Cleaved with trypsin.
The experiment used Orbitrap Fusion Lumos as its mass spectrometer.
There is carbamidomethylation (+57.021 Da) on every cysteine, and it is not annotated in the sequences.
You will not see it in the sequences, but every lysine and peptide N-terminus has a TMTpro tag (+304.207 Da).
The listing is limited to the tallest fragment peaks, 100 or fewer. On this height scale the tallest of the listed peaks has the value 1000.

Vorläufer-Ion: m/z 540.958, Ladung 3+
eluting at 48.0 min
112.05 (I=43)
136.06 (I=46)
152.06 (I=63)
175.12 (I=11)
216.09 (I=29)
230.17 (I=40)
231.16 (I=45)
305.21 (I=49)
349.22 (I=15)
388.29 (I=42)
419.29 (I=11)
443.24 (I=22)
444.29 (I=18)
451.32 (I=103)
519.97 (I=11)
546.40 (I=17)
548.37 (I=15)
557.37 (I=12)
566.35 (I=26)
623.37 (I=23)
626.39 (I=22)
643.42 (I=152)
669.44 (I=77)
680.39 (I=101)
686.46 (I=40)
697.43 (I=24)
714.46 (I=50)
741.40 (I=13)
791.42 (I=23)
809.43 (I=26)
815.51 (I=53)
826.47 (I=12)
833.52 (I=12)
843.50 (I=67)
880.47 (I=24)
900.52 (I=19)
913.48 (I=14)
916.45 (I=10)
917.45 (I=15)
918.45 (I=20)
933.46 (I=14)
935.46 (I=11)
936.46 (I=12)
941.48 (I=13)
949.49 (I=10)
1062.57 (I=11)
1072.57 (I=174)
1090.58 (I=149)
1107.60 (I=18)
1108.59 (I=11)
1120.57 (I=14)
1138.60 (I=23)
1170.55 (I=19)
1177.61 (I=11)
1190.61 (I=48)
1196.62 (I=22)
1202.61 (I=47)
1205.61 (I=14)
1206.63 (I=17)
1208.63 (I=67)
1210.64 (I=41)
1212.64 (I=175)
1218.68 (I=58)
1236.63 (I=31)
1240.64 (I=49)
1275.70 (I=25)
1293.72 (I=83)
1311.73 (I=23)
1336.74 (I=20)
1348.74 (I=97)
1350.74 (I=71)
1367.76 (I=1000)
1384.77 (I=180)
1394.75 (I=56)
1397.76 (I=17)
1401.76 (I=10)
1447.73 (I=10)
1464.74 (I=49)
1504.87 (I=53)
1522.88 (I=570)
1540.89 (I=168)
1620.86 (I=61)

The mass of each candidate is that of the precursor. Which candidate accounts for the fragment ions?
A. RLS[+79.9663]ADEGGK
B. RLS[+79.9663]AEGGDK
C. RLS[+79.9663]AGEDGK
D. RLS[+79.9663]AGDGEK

B (RLS[+79.9663]AEGGDK). Tally of matched b and y ions: 6 for A, 10 for B, 7 for C and 6 for D.

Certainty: 0.99
Ions assigned: 1072.57 b8-H3PO4, 643.42 b3-H3PO4, 451.32 y1, 680.39 y4, 843.50 b5-H3PO4, 1620.86 prec, 714.46 b4-H3PO4, 305.21 cleaved tag, 231.16 b1^2, 566.35 y2, 809.43 y5, 880.47 y6, 623.37 y3, 791.42 y5-H2O, 900.52 b6-H3PO4, 1170.55 b8, 546.40 a2, 913.48 a5, 741.40 b3, 941.48 b5, 557.37 b2-NH3, 1062.57 y8-H3PO4, 949.49 y7-H3PO4